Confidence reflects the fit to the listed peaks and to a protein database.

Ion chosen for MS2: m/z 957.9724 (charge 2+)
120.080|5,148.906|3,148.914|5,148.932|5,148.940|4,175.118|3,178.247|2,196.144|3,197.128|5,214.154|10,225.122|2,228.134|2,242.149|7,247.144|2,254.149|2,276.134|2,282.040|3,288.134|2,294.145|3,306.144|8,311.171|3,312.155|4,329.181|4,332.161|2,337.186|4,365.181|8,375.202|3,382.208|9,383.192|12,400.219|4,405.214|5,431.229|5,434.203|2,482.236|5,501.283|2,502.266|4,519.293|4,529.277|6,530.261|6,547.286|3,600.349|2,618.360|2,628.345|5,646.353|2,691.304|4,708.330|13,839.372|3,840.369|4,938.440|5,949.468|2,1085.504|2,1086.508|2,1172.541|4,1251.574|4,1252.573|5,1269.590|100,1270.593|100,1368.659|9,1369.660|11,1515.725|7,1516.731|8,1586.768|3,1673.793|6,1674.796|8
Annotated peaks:
120.080  imm. F
175.118  y(1)
197.128  internal-VP
214.154  a(2)
225.122  b(2)-NH3
242.149  b(2)
247.144  internal-FV
288.134  internal-SAF-H2O
306.144  internal-SAF
311.171  b(3)-H2O
312.155  b(3)-NH3
329.181  b(3)
332.161  internal-PSF
382.208  b(4)-H2O
383.192  b(4)-NH3
400.219  b(4)
405.214  internal-SAFV
431.229  internal-FVPS
482.236  y(4)
519.293  a(5)
529.277  b(5)-H2O
530.261  b(5)-NH3
547.286  b(5)
618.360  a(6)
628.345  b(6)-H2O
646.353  b(6)
691.304  y(6)-NH3
708.330  y(6)
839.372  y(7)
938.440  y(8)
949.468  precursor-NH3(2+)
1085.504  y(9)
1086.508  y(9)+i
1172.541  y(10)
1251.574  y(11)-H2O
1252.573  y(11)-NH3
1269.590  y(11)
1270.593  y(11)+i
1368.659  y(12)
1369.660  y(12)+i
1515.725  y(13)
1516.731  y(13)+i
1586.768  y(14)
1673.793  y(15)
1674.796  y(15)+i
Possible peptides:
  QLSAFVPSFVMPEYGSR (99%)
PTMs: none
Elemental formula: C88H131N21O25S
Order taken from the database: Q1-L2, P12-E13, Y14-S16

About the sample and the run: This sample is of Prevotella intermedia ATCC 25611 = DSM 20706 origin. Recorded for this sample: strain: ATCC 25611. The digest was prepared with trypsin. For these measurements the instrument was Orbitrap Fusion Lumos.